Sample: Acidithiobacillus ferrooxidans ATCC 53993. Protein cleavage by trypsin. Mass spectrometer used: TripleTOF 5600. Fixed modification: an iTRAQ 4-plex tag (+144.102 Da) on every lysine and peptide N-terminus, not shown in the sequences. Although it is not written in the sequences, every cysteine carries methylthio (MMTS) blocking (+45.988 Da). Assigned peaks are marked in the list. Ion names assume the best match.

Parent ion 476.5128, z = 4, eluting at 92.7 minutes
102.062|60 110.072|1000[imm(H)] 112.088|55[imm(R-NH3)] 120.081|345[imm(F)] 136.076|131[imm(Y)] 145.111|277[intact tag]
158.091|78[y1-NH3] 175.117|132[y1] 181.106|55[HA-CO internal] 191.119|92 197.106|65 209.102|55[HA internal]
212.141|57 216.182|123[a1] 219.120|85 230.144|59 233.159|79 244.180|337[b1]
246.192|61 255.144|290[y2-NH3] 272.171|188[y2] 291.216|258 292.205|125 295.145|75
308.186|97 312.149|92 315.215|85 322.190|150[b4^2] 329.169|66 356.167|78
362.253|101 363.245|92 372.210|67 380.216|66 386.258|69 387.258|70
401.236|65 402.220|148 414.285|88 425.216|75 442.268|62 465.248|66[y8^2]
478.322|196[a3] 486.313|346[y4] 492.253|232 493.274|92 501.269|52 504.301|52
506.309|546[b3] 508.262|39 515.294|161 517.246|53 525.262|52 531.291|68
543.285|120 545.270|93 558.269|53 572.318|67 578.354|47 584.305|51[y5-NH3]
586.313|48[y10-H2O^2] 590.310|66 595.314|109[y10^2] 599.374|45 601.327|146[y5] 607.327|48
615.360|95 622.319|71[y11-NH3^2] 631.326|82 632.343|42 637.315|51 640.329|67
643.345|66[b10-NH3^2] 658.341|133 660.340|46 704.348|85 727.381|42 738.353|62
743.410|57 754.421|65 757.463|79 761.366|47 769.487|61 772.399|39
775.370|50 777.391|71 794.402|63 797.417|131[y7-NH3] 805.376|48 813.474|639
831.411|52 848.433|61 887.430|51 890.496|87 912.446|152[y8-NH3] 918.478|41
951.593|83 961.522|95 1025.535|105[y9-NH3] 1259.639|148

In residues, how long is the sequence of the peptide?
A total of 15 residues.

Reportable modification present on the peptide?
The answer is no.

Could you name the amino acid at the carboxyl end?
Arginine (R).

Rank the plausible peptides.
VYVHAFLDGRDTLPR (confidence 99%)